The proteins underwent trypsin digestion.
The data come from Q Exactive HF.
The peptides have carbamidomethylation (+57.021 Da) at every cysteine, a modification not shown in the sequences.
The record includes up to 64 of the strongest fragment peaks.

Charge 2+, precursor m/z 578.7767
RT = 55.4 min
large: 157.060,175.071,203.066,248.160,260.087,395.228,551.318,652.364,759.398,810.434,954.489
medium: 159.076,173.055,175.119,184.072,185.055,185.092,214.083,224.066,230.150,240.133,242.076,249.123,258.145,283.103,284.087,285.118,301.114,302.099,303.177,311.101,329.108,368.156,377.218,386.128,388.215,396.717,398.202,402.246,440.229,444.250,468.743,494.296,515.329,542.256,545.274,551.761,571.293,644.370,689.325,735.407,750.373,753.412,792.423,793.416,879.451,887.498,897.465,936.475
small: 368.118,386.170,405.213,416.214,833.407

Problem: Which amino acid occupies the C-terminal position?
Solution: K = lysine.

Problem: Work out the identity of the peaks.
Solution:
159.076: int. GT
173.055: int. DG
175.071: a2
185.055: b2-H2O
203.066: b2
230.150: y2-H2O
240.133: int. TGV-H2O
242.076: b3-H2O
248.160: y2
249.123: int. FT
258.145: int. TGV
260.087: b3
329.108: b4-H2O
377.218: y3-H2O
386.128: b5-H2O
395.228: y3
396.717: y8-H2O^2
405.213: int. TGVF
440.229: y9-H2O^2
468.743: y10-H2O^2
494.296: y4
551.318: y5
652.364: y6
735.407: y7-H2O
753.412: y7
792.423: y8-H2O
810.434: y8
879.451: y9-H2O
897.465: y9
936.475: y10-H2O
954.489: y10

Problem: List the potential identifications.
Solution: SDGSGTTGVFTK (0.99)

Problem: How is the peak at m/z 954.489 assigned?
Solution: Assignment for m/z 954.489: y10, i.e. the last 10 residues (GSGTTGVFTK), charge 1+.

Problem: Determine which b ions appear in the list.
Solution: b2 and b3.

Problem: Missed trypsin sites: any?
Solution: None.